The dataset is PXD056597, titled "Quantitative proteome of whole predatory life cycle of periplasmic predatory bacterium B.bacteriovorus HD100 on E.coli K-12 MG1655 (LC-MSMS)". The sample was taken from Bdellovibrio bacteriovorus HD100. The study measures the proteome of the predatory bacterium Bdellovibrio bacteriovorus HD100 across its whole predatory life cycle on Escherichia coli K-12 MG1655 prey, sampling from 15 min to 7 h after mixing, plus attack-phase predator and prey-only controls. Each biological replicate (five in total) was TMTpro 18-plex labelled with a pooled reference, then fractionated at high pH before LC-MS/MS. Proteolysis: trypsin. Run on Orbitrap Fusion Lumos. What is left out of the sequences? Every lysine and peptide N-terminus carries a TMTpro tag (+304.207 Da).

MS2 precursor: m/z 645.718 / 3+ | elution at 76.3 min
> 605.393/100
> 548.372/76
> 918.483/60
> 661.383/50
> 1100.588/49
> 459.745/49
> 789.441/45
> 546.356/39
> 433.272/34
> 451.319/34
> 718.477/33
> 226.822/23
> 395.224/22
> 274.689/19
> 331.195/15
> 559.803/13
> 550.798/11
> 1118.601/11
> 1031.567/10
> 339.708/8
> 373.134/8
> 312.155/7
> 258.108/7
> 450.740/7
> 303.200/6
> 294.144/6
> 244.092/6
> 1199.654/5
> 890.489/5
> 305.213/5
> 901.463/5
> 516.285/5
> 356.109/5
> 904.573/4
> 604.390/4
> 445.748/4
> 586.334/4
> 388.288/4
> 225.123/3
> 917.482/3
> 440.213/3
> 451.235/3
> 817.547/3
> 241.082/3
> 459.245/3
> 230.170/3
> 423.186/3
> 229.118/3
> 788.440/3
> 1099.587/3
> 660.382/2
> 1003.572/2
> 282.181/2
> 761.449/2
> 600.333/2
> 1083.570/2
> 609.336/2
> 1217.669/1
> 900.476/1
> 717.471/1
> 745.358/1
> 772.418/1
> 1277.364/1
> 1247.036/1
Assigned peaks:
y1+ +K	451.319
y2+ +P	548.372
y2++	274.689
y3+ +G	605.393
y3++	303.200
y4+ +L	718.477
y5+ +V	817.547
y6+ +S	904.573
b1+ +Q	433.272
b2+ +I	546.356
b3+ +D	661.383
b4+ +Q	789.441
b5+ +E	918.483
b6+ +L	1031.567
b7+ +S	1118.601
b8+ +V	1217.669
b4-NH3+	772.418
b5-H2O+	900.476
b5-NH3+	901.463
b7-H2O+	1100.588
b8-H2O+	1199.654
a4+	761.449
a5+	890.489
a6+	1003.572
int ID	229.118
int DQ	244.092
int QE	258.108
int DQE	373.134
cleaved tag	305.213
Candidate sequences:
  QIDQELSVLGPK | very high, 99%
Calculated mass: 1934.1334 Da
Cleavages seen: 11 of 11
Protein: Peptidyl-dipeptidase (dcp, Q6MII6)
Protein's organism: Bdellovibrio bacteriovorus
Precursor neutral mass: 1934.132 Da
Stretches of unproven order: none